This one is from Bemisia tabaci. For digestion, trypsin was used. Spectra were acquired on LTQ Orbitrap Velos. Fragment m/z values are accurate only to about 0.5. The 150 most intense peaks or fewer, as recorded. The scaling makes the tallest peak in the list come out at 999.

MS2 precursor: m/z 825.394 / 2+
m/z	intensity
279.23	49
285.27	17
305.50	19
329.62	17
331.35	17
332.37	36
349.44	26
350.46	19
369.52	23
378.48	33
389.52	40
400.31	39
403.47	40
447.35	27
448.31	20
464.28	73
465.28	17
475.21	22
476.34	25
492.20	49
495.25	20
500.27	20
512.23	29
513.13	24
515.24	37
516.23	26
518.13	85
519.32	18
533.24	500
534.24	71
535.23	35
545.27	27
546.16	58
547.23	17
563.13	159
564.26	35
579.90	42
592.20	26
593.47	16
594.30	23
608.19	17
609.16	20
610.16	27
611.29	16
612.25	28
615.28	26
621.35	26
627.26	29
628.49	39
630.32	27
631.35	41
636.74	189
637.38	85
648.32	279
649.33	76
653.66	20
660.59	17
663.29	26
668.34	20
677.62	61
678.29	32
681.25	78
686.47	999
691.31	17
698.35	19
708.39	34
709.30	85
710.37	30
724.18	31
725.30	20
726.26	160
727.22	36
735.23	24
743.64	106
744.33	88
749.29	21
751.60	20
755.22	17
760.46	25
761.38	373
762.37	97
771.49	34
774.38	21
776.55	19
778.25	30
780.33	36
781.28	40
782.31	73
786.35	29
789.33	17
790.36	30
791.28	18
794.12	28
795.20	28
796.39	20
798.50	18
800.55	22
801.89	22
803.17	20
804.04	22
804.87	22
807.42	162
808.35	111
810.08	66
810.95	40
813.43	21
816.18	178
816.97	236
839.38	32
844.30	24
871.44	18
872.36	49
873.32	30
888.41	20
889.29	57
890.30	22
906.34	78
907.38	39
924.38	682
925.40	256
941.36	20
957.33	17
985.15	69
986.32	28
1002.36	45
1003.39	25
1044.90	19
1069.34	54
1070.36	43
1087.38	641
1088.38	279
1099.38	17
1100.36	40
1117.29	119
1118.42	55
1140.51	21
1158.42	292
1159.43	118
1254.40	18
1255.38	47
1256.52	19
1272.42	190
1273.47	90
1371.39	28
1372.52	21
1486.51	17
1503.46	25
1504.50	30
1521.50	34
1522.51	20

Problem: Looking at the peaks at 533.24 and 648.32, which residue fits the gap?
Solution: That is a gap of 115.08, so it matches aspartate (D) (residue mass 115.03).

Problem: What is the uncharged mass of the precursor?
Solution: 1648.773 Da, found by subtracting 1.00728 from the m/z and multiplying the difference by 2.

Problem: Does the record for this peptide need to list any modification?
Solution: No modifications to list.

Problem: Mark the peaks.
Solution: 533.24 (y5) | 648.32 (y6) | 761.38 (y7) | 924.38 (y8) | 1087.38 (y9) | 1158.42 (y10) | 1272.42 (y11) | 636.74 (y11^2+) | 686.47 (y12^2+) | 492.20 (b4) | 563.13 (b5) | 726.26 (b6) | 889.29 (b7) | 1002.36 (b8) | 1117.29 (b9) | 1503.46 (b13) | 515.24 (y5-18) | 630.32 (y6-18) | 906.34 (y8-18) | 1069.34 (y9-18) | 1140.51 (y10-18) | 475.21 (b4-17) | 545.27 (b5-18) | 546.16 (b5-17) | 709.30 (b6-17) | 1100.36 (b9-17) | 744.33 (y7-17 or y13^2+) | 816.18 (parent-18^2+) | 534.24 (y5 isotope) | 547.23 (b5-17 isotope) | 564.26 (b5 isotope) | 649.33 (y6 isotope) | 710.37 (b6-17 isotope) | 727.22 (b6 isotope) | 762.37 (y7 isotope) | 890.30 (b7 isotope) | 925.40 (y8 isotope) | 1003.39 (b8 isotope) | 1088.38 (y9 isotope) | 1118.42 (b9 isotope) | 1159.43 (y10 isotope) | 1273.47 (y11 isotope)

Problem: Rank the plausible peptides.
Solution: YDVNAYYIDGSNKK
Est. probability: 0.99
Next best: nothing close

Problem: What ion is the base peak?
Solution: At m/z 686.47: y12^2+, corresponding to the last 12 residues (VNAYYIDGSNKK), charge 2+.

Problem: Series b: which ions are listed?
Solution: b4, b5, b6, b7, b8, b9 and b13.

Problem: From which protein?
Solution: Apolipophorins (BEMITA_LOCUS5570, A0A9P0F084), residues 2296 to 2309; number of other genes with the same peptide: 1.

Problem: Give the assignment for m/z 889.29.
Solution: You are looking at b7 at m/z 889.29, which corresponds to the first 7 residues (YDVNAYY), charge 1+.